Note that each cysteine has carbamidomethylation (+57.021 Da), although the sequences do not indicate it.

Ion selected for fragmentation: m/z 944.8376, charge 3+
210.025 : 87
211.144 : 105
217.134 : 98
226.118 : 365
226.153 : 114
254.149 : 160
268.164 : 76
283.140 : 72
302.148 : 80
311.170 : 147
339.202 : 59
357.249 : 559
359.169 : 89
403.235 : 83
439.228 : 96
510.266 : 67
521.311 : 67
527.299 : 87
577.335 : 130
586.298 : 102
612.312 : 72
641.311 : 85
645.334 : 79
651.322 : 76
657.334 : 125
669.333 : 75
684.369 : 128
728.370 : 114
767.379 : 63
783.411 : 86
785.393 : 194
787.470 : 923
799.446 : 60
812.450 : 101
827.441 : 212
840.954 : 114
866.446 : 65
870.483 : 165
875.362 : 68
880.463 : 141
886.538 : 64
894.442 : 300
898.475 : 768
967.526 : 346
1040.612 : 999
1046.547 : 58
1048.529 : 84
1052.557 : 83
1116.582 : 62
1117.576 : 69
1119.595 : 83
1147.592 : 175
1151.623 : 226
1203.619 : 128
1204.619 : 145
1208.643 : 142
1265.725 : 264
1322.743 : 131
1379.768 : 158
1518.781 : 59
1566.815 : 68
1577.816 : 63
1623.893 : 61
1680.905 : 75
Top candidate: APGVGGAFAGIPGVGPFGGPQPGVPLGYPIK selected as M+1
Reliability: 90%
Close rivals: nothing close
Formula: C135H203N33O34
Calculated mass: 2830.5170 Da
Cleavages seen: 18 of 30
Source protein: Elastin (ELN, P15502)
Location: 179-209
Taxon: Homo sapiens
Observed mass: 2831.491 Da (M+1 peak)
Fragment assignments: 211.144 int. IP, 226.118 b3, 254.149 int. PGV, 268.164 int. GIP, 283.140 int. GPQ, 302.148 int. GPF, 311.170 int. PGVG, 339.202 int. AGIP, 357.249 y3, 359.169 int. GPFG, 439.228 b6, 510.266 b7, 577.335 y5, 657.334 b8, 728.370 b9, 767.379 b10-18, 785.393 b10, 787.470 y7, 812.450 y16^2, 840.954 y17^2, 870.483 a11, 880.463 b11-18, 886.538 y8, 898.475 b11, 967.526 y20^2, 1040.612 y10, 1052.557 b13, 1151.623 b14, 1208.643 b15, 1265.725 y12, 1322.743 y13, 1379.768 y14, 1566.815 b19, 1623.893 y16, 1680.905 y17

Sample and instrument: The biological source of the sample is Homo sapiens. Conditions of this sample: material: lung tissue; clinical group: adjacent non-malignant lung tissue; method: nanoLC-MS/MS, Q Exactive Plus, data-dependent, label-free. Protease for the digest: trypsin. Tandem mass spectra were obtained by HCD.